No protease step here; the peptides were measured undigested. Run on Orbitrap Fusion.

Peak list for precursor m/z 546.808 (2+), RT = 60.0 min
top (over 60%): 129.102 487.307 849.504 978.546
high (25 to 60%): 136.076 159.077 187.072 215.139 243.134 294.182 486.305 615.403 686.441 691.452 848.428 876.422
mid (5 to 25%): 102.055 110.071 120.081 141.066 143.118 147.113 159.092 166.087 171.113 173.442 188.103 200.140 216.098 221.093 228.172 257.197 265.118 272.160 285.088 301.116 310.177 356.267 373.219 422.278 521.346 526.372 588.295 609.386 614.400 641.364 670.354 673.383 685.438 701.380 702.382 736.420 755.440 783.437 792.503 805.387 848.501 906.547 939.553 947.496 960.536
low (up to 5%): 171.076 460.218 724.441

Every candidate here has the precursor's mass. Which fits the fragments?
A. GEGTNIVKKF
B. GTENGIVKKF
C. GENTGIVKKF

Answer: C

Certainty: 0.99
Assigned peaks:
| m/z | ion |
|---|---|
| 102.055 | E immonium |
| 120.081 | F immonium |
| 159.077 | a(2) |
| 166.087 | y(1) |
| 187.072 | b(2) |
| 294.182 | y(2) |
| 301.116 | b(3) |
| 422.278 | y(3) |
| 521.346 | y(4) |
| 691.452 | y(6) |
| 792.503 | y(7) |
| 906.547 | y(8) |
Probably co-isolated: IEYAKPTRL (2+), giving b(2) 243.134, y(4) 486.305, y(5) 614.400, y(6) 685.438, b(6) 702.382, y(7) 848.501